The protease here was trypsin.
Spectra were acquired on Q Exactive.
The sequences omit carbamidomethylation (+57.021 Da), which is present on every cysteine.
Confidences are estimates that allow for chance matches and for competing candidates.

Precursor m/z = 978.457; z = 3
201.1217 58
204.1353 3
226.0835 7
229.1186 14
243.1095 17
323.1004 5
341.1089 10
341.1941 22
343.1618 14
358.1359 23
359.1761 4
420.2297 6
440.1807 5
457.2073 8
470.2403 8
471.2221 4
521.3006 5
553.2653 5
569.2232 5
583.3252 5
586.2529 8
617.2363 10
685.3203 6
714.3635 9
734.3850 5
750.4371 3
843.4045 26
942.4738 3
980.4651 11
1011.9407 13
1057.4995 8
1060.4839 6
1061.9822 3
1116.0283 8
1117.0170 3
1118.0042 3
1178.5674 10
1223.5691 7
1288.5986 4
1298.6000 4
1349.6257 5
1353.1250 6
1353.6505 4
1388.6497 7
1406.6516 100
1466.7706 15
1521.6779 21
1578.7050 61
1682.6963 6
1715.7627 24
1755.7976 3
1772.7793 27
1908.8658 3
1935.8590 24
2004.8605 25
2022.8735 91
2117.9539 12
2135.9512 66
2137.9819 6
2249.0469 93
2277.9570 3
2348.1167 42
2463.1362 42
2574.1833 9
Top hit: DINQDVLISYGHGDGGGGPTHEMLEHGK
Match confidence: 0.95
Chemical formula: C124H189N37O44S
Monoisotopic mass: 2932.3410 Da
Intensity explained: 87%
Cleavages seen: 22 of 27
Observed mass: 2932.349 Da
Residues the ladder does not order: D1-I2, P19-T20, G27-K28
Assigned peaks:
* 201.1217 = a2
* 204.1353 = y2
* 229.1186 = b2
* 243.1095 = int(NQ)
* 341.1941 = y3
* 343.1618 = b3
* 358.1359 = int(NQD)
* 457.2073 = int(NQDV)
* 470.2403 = y4
* 471.2221 = b4
* 569.2232 = b5-NH3
* 583.3252 = y5
* 586.2529 = b5
* 685.3203 = b6
* 714.3635 = y6
* 843.4045 = y7
* 980.4651 = y8
* 1011.9407 = y20++
* 1116.0283 = y22-H2O++
* 1178.5674 = y10
* 1223.5691 = b24-H2O++
* 1349.6257 = y13
* 1353.1250 = y26++
* 1388.6497 = y14-H2O
* 1406.6516 = y14
* 1521.6779 = y15
* 1578.7050 = y16
* 1715.7627 = y17
* 1755.7976 = b18
* 1772.7793 = y18
* 1935.8590 = y19
* 2004.8605 = y20-H2O
* 2022.8735 = y20
* 2117.9539 = y21-H2O
* 2135.9512 = y21
* 2249.0469 = y22
* 2348.1167 = y23
* 2463.1362 = y24
* 2574.1833 = y25-NH3